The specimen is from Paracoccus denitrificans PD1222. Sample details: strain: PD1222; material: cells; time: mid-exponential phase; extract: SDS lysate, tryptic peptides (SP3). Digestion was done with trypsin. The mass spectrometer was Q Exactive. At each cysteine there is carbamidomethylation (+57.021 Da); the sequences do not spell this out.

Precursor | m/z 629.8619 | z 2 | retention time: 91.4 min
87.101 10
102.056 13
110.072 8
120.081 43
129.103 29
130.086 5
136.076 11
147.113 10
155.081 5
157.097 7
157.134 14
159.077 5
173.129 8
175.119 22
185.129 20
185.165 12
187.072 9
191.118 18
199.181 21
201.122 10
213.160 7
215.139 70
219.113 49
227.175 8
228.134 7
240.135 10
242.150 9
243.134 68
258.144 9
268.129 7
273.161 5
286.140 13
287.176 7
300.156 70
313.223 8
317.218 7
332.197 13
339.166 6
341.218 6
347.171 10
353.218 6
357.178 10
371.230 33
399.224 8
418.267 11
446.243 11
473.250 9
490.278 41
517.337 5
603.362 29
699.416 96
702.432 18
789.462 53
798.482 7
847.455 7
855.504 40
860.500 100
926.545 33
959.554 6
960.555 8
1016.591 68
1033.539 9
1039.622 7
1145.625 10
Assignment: IEGVASVLPFAR [confident]
Modifications: none; Chemical formula: C58H95N15O16; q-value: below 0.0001; Protein match: Biotin carboxyl carrier protein / biotin carboxylase (Pden_0323, A1AYU3); Position in protein: 421-432; Measured neutral mass: 1257.709 Da; Stretches of unproven order: P9-A11
Assignments:
87.101 10 unassigned
102.056 13 immonium E
110.072 8 unassigned
120.081 43 immonium F
129.103 29 int. GV-CO
130.086 5 unassigned
136.076 11 unassigned
147.113 10 unassigned
155.081 5 unassigned
157.097 7 int. GV
157.134 14 unassigned
159.077 5 int. AS
173.129 8 unassigned
175.119 22 y1
185.129 20 unassigned
185.165 12 int. VL-CO
187.072 9 int. EG
191.118 18 int. FA-CO
199.181 21 unassigned
201.122 10 unassigned
213.160 7 int. VL
215.139 70 a2
219.113 49 int. FA
227.175 8 unassigned
228.134 7 int. GVA
240.135 10 int. VAS-H2O
242.150 9 unassigned
243.134 68 b2
258.144 9 int. VAS
268.129 7 int. EGV-H2O
273.161 5 unassigned
286.140 13 int. EGV
287.176 7 unassigned
300.156 70 b3
313.223 8 unassigned
317.218 7 unassigned
332.197 13 unassigned
339.166 6 unassigned
341.218 6 unassigned
347.171 10 unassigned
353.218 6 unassigned
357.178 10 int. EGVA
371.230 33 a4
399.224 8 b4
418.267 11 unassigned
446.243 11 unassigned
473.250 9 y4-NH3
490.278 41 y4
517.337 5 unassigned
603.362 29 y5
699.416 96 unassigned
702.432 18 y6
789.462 53 y7
798.482 7 unassigned
847.455 7 unassigned
855.504 40 unassigned
860.500 100 y8
926.545 33 unassigned
959.554 6 unassigned
960.555 8 unassigned
1016.591 68 y10
1033.539 9 unassigned
1039.622 7 unassigned
1145.625 10 y11